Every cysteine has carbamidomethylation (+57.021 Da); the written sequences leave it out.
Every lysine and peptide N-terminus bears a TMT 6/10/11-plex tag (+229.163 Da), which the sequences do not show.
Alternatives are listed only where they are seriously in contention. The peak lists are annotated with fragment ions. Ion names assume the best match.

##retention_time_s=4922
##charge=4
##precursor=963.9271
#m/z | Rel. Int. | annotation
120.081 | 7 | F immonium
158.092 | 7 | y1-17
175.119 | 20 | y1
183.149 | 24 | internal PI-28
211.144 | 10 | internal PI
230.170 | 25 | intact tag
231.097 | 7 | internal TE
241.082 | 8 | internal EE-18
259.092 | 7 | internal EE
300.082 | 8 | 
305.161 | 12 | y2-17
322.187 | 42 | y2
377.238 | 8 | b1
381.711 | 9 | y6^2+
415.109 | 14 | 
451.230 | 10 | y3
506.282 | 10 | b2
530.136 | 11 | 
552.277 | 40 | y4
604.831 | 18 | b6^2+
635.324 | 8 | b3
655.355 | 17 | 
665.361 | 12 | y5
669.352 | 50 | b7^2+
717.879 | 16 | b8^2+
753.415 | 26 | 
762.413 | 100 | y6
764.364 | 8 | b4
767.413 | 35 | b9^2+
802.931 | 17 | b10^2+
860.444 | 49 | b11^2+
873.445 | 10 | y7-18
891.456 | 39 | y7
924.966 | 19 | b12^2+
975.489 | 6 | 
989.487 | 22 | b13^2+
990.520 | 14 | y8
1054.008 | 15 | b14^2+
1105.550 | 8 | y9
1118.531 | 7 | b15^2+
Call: FEEESKEPVADEEEEDS[Phospho]DDDVEPITEFR - 0.99
Modified residues: phosphorylation on S17
Calculated monoisotopic mass: 3851.6716 Da
Protein: Methylosome subunit pICln (CLNS1A, P54105)
Location: 86-113
Neutral mass: 3851.679 Da
Residues the ladder does not order: S5-K6, D16-D19

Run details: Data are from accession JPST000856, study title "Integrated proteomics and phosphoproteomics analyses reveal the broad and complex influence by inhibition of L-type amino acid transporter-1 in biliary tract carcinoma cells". The biological material was derived from Homo sapiens. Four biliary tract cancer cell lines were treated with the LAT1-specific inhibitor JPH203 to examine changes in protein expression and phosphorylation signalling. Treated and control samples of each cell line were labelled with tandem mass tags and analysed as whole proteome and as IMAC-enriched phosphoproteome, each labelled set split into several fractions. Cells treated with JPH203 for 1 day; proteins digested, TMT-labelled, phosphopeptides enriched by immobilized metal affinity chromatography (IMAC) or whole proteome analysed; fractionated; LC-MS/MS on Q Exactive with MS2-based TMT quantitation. Sample details: strain: KKU-055; material: biliary tract cancer cells; extract: IMAC phosphopeptide enrichment. The digesting enzyme was trypsin. Measurements were performed with Q Exactive as the instrument.